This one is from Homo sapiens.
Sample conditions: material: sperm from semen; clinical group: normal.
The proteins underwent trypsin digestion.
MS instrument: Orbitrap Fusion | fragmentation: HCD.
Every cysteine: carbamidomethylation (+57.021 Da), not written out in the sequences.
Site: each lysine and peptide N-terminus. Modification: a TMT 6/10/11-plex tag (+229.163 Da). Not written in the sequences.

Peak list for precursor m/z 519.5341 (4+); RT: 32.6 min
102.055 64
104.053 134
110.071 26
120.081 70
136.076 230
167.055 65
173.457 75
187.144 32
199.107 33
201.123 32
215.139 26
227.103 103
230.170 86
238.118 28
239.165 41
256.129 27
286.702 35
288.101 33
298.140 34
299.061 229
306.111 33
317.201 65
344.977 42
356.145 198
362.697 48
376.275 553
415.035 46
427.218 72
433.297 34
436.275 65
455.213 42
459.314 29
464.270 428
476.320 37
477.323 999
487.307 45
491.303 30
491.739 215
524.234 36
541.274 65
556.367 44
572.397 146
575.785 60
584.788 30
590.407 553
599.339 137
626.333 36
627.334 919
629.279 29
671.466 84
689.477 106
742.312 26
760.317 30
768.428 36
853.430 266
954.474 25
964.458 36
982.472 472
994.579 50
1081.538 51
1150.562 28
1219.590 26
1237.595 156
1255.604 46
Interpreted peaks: y1 376.28 | y2 477.32 | y2++ 239.17 | y3 590.41 | y4 689.48 | y7 994.58 | b1 317.20 | b2 464.27 | b3 627.33 | b5 853.43 | b6 982.47 | b7 1081.54 | b9 1255.60 | y2-H2O 459.31 | y3-H2O 572.40 | y3-H2O++ 286.70 | y4-H2O 671.47 | b6-H2O 964.46 | b8-H2O 1150.56 | b9-H2O 1237.60 | a2 436.28 | a3 599.34 | a6 954.47 | internal LT-CO 187.14 | internal PE-CO 199.11 | internal LT 215.14 | internal PE 227.10 | internal SSM-H2O 288.10 | internal SSM 306.11 | internal PEE 356.15 | internal PEEV 455.21 | internal PEEVSS 629.28 | immonium E 102.06 | immonium M 104.05 | immonium F 120.08 | immonium Y 136.08 | tag ion 230.17
Peptide candidates:
1) SFYPEEVSSMVLTK (0.99)
Mass error: +0.5 ppm
Bonds covered: 11 of 13
Measured neutral mass: 2074.107 Da
Stretches of unproven order: P4-E5